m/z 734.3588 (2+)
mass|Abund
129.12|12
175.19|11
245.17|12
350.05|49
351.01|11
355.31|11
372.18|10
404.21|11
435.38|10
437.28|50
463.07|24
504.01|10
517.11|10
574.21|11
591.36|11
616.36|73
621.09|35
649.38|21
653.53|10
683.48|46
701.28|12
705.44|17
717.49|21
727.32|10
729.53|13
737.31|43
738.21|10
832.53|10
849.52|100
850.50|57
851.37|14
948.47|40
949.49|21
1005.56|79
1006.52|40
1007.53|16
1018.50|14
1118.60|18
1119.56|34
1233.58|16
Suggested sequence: FSDLGVISGENSSR
ID confidence: 0.99
Modified residues: none | Bonds covered: 8 of 13 | Precursor neutral mass: 1466.703 Da
Identified fragments: y1+ 175.19; y2-NH3+ 245.17; b3+ 350.05; b3+ isotope 351.01; a4+ 435.38; y4+ or b4+ 463.07; y5-H2O+ 574.21; a6+ 591.36; y6+ 649.38; y8-NH3+ 832.53; y8+ 849.52; y8+ isotope 850.50; y9+ 948.47; y9+ isotope 949.49; y10+ 1005.56; y10+ isotope 1006.52; y11+ 1118.60; b11+ 1119.56; y12+ 1233.58

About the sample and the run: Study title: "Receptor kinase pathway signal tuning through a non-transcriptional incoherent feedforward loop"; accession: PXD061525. Species sampled: Arabidopsis thaliana. Experimental condition: treatment: CLE45 peptide; material: roots; dose: 20 nM; time: 3 h treatment; extract: anti-GFP immunoprecipitate, gel lane 15-250 kDa. Digestion of the proteins employed trypsin. Analysis was carried out on Orbitrap Fusion. Low-resolution MS/MS; allow 0.5 m/z on fragment masses.